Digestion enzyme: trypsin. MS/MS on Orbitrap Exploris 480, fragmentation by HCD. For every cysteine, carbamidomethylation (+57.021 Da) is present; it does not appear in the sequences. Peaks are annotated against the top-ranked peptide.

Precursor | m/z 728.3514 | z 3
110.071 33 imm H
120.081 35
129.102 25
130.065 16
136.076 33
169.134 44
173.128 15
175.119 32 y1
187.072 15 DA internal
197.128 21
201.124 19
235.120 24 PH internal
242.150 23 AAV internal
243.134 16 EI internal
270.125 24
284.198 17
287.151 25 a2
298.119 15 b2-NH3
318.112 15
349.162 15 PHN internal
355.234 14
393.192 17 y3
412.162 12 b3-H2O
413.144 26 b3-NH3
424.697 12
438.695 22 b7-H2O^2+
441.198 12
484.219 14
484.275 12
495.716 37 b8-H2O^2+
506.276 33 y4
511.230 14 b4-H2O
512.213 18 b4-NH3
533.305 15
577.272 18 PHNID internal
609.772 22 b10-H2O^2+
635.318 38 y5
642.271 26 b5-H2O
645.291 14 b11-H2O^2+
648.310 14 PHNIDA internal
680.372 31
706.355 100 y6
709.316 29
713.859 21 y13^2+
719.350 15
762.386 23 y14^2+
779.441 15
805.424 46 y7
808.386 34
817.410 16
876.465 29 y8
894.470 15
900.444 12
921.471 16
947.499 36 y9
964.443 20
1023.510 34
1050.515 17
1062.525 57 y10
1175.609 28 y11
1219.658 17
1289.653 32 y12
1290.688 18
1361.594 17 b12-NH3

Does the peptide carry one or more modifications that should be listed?
No modifications to list.

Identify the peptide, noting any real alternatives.
QWDVMPHNIDAAVAEIMSR (near certain)